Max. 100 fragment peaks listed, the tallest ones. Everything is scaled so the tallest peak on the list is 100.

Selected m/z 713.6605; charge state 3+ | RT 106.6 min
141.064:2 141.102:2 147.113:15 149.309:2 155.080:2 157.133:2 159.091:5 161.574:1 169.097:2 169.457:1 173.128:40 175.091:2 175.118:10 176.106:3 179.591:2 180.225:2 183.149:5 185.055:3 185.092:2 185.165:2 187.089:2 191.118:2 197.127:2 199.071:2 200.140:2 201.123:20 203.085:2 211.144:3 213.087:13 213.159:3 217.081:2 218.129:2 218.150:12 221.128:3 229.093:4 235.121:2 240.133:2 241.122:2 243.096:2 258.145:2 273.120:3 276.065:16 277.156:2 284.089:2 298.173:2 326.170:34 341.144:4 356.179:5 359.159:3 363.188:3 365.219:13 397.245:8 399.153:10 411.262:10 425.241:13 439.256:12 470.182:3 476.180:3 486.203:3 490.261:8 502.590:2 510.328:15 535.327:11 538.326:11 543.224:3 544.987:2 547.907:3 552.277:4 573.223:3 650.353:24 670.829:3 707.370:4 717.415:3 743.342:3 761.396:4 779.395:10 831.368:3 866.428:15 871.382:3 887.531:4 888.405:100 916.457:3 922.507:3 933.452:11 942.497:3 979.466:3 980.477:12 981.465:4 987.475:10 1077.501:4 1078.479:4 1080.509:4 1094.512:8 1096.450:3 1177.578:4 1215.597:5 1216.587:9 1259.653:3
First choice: TVC[Carbamidomethyl]DPLGSGSANNSEN[Deamidated]GLFAK
Reliability: 0.99
Alternatives: none
Formula: C88H139N25O35S; Calculated monoisotopic mass: 2137.9586 Da; Bond coverage: 12 of 20; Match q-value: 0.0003; Organism: Bdellovibrio bacteriovorus; Neutral mass: 2137.960 Da; Order taken from the database: T1-V2, C3-D4, P5-G7, S8-A11, G17-L18
Annotation: 147.113 (y1+); 218.150 (y2+); 365.219 (y3+); 535.327 (y5+); 650.353 (y6+); 779.395 (y7+); 866.428 (y8+); 980.477 (y9+); 1094.512 (y10+); 201.123 (b2+); 476.180 (b4+); 743.342 (b7+); 200.140 (y2-H2O+); 761.396 (y7-H2O+); 1077.501 (y10-NH3+); 173.128 (a2+); 240.133 (internal LGS-H2O); 258.145 (internal LGS); 273.120 (internal SAN); 326.170 (internal DPL); 486.203 (internal C[Carbamidomethyl]DPL)

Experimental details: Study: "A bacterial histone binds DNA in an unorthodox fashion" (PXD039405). The sample: organism: Bdellovibrio bacteriovorus; material: cells; extract: whole cell extract; method: Q Exactive, HCD, 120 min gradient. The proteins had been digested by trypsin. Fragmentation technique: HCD.